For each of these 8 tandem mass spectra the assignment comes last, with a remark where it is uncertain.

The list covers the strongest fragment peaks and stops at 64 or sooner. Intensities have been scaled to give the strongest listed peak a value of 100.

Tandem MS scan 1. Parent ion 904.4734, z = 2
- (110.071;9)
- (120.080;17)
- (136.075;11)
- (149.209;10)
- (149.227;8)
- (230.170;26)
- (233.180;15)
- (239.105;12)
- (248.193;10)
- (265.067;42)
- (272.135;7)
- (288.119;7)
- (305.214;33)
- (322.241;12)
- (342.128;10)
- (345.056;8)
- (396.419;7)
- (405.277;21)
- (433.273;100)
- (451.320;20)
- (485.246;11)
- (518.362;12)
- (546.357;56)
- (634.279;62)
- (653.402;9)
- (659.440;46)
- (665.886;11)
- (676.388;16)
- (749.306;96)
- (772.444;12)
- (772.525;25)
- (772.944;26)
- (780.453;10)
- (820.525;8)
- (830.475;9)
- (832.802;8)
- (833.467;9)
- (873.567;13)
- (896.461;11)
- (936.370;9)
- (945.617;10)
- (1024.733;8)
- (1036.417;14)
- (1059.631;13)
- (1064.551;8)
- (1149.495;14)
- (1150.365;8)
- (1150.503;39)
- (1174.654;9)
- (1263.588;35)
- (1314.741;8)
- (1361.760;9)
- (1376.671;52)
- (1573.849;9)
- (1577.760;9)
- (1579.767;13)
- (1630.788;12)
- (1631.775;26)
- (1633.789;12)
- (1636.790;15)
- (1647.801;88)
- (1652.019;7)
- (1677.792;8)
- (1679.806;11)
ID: [+304.2071]-QLLLTADDRVNPC[+45.9877] (prob. 0.90)
Fragment assignments: 433.273 b1; 749.306 y6; 634.279 y5; 546.357 b2; 659.440 b3; 265.067 y2; 305.214 intact tag; 772.525 b4; 405.277 a1; 1149.495 y10; 1036.417 y9; 1059.631 b7; 873.567 b5; 772.444 b11 2+; 518.362 a2; 485.246 internal DRVN; 665.886 b9 2+; 1174.654 b8; 272.135 internal DR; 288.119 internal TAD

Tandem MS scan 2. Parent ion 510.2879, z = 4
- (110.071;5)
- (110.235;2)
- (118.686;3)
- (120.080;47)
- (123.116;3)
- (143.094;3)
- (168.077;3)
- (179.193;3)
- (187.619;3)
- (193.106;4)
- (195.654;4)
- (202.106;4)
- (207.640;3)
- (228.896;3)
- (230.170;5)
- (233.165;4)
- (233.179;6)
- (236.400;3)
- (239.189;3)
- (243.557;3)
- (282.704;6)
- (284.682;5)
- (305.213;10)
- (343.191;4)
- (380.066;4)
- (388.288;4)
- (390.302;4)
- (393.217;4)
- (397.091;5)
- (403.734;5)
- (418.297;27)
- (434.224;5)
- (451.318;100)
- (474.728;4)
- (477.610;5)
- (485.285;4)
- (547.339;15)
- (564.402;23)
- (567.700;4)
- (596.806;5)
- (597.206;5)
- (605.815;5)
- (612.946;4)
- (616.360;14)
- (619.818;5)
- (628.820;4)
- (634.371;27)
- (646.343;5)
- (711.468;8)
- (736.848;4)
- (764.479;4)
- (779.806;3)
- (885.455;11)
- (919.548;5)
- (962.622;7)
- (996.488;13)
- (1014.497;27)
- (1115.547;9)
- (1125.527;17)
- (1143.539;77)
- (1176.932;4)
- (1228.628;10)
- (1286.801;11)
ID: [TMTpro]-IESLNEEIAFLK[TMTpro] plus an aluminium ion in place of three protons (+23.958 Da), site not determined (prob. 0.90)
Fragment assignments: 451.318 y1; 1143.539 b7; 120.080 imm. F; 1014.497 b6; 418.297 b1; 634.371 b3; 564.402 y2; 1125.527 b7-H2O; 547.339 b2; 616.360 b3-H2O; 996.488 b6-H2O; 305.213 intact tag; 1115.547 a7; 711.468 y3; 282.704 y2 2+; 397.091 internal NE[Cation:Al]E; 646.343 y8 2+; 390.302 a1

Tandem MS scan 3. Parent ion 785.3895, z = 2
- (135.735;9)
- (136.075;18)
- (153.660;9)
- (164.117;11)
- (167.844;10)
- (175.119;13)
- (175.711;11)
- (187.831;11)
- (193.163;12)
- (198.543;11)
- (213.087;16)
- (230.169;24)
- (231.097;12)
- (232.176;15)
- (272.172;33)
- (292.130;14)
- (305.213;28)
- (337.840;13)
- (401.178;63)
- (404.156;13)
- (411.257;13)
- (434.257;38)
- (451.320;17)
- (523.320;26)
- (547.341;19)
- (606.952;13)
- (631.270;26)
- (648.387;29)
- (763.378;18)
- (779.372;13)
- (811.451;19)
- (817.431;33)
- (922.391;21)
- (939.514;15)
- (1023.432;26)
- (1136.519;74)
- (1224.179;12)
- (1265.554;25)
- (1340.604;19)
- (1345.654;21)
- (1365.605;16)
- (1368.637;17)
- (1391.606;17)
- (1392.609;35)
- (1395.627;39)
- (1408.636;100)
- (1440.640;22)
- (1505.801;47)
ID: [TMTpro]-ELTYQTEED[Dehydrated]R (prob. 0.35); or [TMTpro]-ELTYQTEE[Dehydrated]DR (prob. 0.35); or [TMTpro]-ELTYQTE[Dehydrated]EDR (prob. 0.15); or [TMTpro]-ELTYQT[Dehydrated]EEDR (prob. 0.05)
The site of the modification is ambiguous.
Fragment assignments for the leading candidate: 1136.519 y9; 401.178 y3; 434.257 b1; 648.387 b3; 305.213 intact tag; 631.270 y5; 1023.432 y8; 922.391 y7; 811.451 b4; 547.341 b2; 136.075 imm. Y; 939.514 b5; 175.119 y1

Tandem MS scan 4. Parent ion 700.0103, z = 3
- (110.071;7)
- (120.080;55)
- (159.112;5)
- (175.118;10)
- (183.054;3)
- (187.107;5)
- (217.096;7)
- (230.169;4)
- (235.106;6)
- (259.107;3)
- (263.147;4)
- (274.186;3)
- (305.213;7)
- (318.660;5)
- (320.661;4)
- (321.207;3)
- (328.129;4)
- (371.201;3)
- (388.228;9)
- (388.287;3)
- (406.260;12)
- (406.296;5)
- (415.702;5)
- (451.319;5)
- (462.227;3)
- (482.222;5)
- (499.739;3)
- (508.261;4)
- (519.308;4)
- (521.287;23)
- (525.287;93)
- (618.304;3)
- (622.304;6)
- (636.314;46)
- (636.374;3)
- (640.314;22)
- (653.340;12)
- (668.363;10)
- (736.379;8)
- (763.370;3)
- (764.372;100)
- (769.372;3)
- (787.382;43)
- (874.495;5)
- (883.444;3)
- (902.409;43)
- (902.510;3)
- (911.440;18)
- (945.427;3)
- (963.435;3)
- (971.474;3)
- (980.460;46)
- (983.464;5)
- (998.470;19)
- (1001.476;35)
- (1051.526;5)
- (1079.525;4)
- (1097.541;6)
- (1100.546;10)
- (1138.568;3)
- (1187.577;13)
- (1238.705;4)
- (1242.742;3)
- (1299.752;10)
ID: [TMTpro]-TDDQFSVVDFN[Deamidated]HNVR (prob. 0.99)
Fragment assignments: 764.372 b4; 525.287 y4; 120.080 imm. F; 980.460 b6-H2O; 636.314 b3; 787.382 y6; 902.409 y7; 1001.476 y8; 521.287 b2; 640.314 y5; 998.470 b6; 911.440 b5; 1187.577 y10; 406.260 b1; 1100.546 y9; 175.118 y1; 388.228 y3; 736.379 a4; 110.071 imm. H; 305.213 intact tag; 217.096 internal FS-H2O; 1097.541 b7; 235.106 internal FS; 187.107 internal SV; 159.112 internal SV-CO; 983.464 y8-H2O; 508.261 y4-NH3; 320.661 y5 2+; 263.147 y4 2+; 1079.525 b7-H2O; 618.304 b3-H2O; 883.444 a5; 274.186 y2; 371.201 y3-NH3

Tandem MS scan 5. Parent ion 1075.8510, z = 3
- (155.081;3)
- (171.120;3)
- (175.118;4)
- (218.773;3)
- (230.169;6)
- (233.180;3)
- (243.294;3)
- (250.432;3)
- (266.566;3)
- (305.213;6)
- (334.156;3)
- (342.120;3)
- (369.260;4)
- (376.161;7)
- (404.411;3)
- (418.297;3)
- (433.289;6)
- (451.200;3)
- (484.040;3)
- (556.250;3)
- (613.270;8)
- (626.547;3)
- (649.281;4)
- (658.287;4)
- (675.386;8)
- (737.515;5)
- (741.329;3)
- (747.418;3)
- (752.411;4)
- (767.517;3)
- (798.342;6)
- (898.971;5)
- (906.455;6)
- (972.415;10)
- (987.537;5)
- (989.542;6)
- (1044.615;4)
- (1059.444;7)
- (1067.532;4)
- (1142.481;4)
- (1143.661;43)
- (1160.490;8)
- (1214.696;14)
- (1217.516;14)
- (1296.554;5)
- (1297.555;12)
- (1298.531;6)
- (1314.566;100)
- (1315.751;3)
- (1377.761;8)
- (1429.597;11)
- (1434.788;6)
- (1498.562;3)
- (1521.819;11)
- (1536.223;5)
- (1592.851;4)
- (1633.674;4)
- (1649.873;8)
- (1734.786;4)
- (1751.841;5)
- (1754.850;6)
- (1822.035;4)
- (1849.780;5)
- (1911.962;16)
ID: [TMTpro]-K[TMTpro]QYDAYGSAGFDPGTSSSGQGYW[Dioxidation]R (prob. 0.90)
Fragment assignments: 1314.566 y12; 1143.661 b4; 1911.962 b12; 1217.516 y11; 1214.696 b5; 1521.819 b8; 1429.597 y13; 972.415 y8; 1649.873 b10; 613.270 y4; 1377.761 b6; 1160.490 y10; 1059.444 y9; 376.161 y2-NH3; 433.289 b2 2+; 1434.788 b7; 305.213 intact tag; 737.515 b1; 1296.554 y12-H2O; 898.971 b11 2+; 1592.851 b9; 369.260 b1 2+; 1633.674 y15; 752.411 b8-H2O 2+; 175.118 y1; 1142.481 y10-H2O; 741.329 y5; 556.250 y3; 155.081 internal PG

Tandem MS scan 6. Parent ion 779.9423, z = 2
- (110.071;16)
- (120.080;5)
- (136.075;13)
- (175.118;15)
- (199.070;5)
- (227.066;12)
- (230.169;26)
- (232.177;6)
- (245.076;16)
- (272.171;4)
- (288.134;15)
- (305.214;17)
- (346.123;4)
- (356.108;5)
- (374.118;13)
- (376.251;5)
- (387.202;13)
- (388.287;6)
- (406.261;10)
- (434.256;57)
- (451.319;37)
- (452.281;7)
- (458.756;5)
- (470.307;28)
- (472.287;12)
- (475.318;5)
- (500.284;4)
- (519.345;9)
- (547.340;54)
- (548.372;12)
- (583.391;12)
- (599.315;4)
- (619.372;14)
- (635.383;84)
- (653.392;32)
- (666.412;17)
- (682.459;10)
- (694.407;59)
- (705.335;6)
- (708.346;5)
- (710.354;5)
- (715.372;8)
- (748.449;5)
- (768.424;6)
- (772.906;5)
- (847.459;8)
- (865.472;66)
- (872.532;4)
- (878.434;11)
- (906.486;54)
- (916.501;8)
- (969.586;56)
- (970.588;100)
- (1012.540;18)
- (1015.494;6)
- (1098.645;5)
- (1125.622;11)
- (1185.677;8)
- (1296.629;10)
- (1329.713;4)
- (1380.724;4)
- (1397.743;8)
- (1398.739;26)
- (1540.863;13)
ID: [TMTpro]-ELFPDW[Oxidation]K[TMTpro] (prob. 0.90)
Fragment assignments: 635.383 y2-H2O; 865.472 y4; 694.407 b3; 434.256 b1; 906.486 b5; 547.340 b2; 451.319 y1; 653.392 y2; 1012.540 y5; 305.214 intact tag; 666.412 a3; 1125.622 y6; 406.261 a1; 519.345 a2; 847.459 y4-H2O; 768.424 y3; 120.080 imm. F

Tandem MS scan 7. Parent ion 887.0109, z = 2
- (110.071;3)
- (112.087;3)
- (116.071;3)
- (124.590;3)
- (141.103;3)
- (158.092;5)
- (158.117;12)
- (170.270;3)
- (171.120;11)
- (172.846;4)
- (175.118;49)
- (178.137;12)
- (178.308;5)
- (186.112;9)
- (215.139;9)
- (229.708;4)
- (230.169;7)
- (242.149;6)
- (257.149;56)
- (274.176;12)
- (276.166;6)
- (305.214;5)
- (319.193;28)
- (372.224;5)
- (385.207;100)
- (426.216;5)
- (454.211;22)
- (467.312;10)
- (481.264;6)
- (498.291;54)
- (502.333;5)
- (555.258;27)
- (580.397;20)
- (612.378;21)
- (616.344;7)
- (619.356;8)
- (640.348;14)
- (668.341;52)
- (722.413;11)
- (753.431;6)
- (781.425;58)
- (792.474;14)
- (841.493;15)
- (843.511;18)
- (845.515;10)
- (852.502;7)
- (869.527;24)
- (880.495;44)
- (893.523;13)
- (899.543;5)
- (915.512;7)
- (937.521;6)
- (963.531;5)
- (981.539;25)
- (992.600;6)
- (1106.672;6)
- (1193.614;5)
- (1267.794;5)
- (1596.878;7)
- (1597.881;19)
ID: unassigned

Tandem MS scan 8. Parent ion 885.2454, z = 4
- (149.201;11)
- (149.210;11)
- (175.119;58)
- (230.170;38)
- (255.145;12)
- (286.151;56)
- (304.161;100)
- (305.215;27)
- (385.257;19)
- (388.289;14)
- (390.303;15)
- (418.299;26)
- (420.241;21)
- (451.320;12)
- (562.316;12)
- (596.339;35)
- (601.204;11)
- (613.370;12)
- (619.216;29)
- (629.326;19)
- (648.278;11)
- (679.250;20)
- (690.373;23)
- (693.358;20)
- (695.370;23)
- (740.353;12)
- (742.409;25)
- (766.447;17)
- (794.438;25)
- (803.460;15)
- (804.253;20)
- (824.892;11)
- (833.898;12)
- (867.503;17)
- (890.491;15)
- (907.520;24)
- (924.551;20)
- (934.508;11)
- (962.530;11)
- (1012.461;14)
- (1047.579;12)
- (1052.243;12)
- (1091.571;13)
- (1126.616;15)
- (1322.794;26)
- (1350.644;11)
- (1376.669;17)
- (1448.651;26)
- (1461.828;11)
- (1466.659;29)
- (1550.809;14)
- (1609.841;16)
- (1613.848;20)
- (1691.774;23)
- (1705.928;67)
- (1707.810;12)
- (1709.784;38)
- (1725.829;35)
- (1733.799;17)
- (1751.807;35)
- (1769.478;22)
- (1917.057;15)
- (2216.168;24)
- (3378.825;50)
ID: [TMTpro]-N[Deamidated]AAGAISK[TMTpro]PSDSTGPITAK[TMTpro]DEVELPR (prob. 0.90)
Fragment assignments: 175.119 y1; 596.339 y5-NH3; 305.215 intact tag; 1322.794 b8; 742.409 y6; 2216.168 y18; 690.373 b5; 1769.478 p 2+; 420.241 b1; 385.257 y3; 803.460 b6; 890.491 b7; 1917.057 y15; 562.316 b3; 255.145 y2-NH3; 613.370 y5; 1461.828 y10

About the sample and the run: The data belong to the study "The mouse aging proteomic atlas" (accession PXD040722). Source organism: Mus musculus. Protein digestion was performed with trypsin. Acquired on Orbitrap Fusion Lumos.